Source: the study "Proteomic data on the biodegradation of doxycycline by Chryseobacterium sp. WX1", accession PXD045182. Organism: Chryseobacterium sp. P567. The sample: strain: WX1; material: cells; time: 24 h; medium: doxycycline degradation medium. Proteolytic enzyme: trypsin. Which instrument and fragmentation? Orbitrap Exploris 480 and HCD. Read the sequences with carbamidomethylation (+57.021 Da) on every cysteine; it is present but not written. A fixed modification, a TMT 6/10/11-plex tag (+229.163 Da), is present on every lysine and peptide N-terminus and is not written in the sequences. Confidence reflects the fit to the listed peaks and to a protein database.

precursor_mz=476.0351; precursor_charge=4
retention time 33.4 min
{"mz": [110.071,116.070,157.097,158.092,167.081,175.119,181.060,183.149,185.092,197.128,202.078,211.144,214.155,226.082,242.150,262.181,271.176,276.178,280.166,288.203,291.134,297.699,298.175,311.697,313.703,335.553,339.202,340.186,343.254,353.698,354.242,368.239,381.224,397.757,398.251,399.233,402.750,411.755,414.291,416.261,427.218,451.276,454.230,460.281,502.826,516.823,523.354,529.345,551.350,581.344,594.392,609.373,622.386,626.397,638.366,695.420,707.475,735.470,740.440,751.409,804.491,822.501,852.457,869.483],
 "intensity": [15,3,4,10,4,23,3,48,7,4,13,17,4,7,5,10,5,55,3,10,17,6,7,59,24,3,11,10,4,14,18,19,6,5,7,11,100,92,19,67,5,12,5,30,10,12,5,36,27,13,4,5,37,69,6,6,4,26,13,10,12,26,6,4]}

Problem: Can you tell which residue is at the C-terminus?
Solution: The residue is arginine (R).

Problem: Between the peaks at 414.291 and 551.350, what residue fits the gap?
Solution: The spacing comes out at 137.059. That corresponds to histidine (H), residue mass 137.059.

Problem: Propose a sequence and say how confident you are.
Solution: {"LAHAISPIENPIQIR": 0.99}

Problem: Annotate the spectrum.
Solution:
ion	m/z
H immonium	110.071
int SP-CO	157.097
y1-NH3	158.092
int SP-H2O	167.081
y1	175.119
int PI-CO	183.149
int SP	185.092
int PI	211.144
int IQ-CO	214.155
int IQ	242.150
y2-NH3	271.176
b3^2	276.178
int ISP-H2O	280.166
y2	288.203
int ISP	298.175
b4^2	311.697
y5^2	313.703
int PIQ	339.202
int PIE	340.186
b1	343.254
b5^2	368.239
y3-H2O	398.251
y3-NH3	399.233
b6-H2O^2	402.750
b6^2	411.755
b2	414.291
y3	416.261
int SPIE	427.218
b7-H2O^2	451.276
int PIEN	454.230
b7^2	460.281
b8^2	516.823
a3	523.354
y4	529.345
b3	551.350
b9^2	581.344
a4	594.392
y5-NH3	609.373
b4	622.386
y5	626.397
b10^2	638.366
a5	707.475
b5	735.470
y6	740.440
b6-H2O	804.491
b6	822.501
y7-NH3	852.457
y7	869.483

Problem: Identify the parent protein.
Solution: Large ribosomal subunit protein uL29 (rpmC, A0A1N7MVM9, Chryseobacterium gambrini), residues 30 to 44 (other genes whose proteins hold it: 1).

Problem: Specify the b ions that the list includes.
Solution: b1, b2, b3, b4, b5, b6, b7, b8, b9 and b10.